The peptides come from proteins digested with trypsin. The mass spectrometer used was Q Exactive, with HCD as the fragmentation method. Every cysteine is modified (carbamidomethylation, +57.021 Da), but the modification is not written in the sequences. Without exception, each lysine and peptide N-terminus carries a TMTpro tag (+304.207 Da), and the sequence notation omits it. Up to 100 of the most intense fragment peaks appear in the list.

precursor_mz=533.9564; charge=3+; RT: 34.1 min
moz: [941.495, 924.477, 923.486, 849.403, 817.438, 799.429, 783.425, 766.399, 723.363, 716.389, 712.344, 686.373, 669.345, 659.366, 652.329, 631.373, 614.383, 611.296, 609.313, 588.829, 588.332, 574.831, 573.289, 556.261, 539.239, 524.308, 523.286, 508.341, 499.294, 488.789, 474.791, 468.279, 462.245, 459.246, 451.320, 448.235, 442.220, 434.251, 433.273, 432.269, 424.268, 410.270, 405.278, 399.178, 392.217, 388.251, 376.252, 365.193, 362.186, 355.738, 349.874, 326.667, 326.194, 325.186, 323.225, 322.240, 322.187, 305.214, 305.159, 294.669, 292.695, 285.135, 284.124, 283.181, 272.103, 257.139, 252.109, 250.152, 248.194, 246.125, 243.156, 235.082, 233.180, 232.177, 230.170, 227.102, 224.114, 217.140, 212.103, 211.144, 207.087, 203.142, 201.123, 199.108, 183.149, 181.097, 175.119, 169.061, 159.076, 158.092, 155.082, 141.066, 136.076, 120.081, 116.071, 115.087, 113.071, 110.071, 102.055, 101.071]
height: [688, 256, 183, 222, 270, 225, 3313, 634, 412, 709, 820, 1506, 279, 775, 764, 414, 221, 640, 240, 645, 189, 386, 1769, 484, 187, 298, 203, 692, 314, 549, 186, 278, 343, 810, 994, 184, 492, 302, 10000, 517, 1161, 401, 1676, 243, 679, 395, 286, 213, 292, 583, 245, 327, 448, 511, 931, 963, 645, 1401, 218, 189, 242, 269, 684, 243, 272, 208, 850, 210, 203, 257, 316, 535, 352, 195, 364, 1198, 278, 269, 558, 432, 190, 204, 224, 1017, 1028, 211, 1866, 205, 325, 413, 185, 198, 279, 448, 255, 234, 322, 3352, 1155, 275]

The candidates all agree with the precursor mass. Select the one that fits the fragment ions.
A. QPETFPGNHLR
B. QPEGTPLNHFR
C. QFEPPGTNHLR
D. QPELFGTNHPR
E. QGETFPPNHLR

B (QPEGTPLNHFR).

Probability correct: 0.99
Fragment annotation: 101.071 -> imm(Q) | 102.055 -> imm(E) | 110.071 -> imm(H) | 120.081 -> imm(F) | 141.066 -> int. GT-H2O | 158.092 -> y1-NH3+ | 159.076 -> int. GT | 175.119 -> y1+ | 181.097 -> int. TP-H2O | 183.149 -> int. PL-CO | 199.108 -> int. TP | 211.144 -> int. PL | 224.114 -> int. NH-CO | 227.102 -> int. PE | 252.109 -> int. NH | 257.139 -> int. HF-CO | 284.124 -> int. PEG | 285.135 -> int. HF | 305.159 -> y2-NH3+ | 305.214 -> intact tag | 322.187 -> y2+ | 325.186 -> int. PLN | 365.193 -> int. LNH | 392.217 -> y6++ | 399.178 -> int. NHF | 405.278 -> a1+ | 433.273 -> b1+ | 442.220 -> y3-NH3+ | 459.246 -> y3+ | 462.245 -> y8-H2O++ | 556.261 -> y4-NH3+ | 573.289 -> y4+ | 609.313 -> int. PLNHF | 631.373 -> a3+ | 659.366 -> b3+ | 669.345 -> y5-NH3+ | 686.373 -> y5+ | 716.389 -> b4+ | 766.399 -> y6-NH3+ | 783.425 -> y6+ | 799.429 -> b5-H2O+ | 817.438 -> b5+ | 923.486 -> y8-H2O+ | 941.495 -> y8+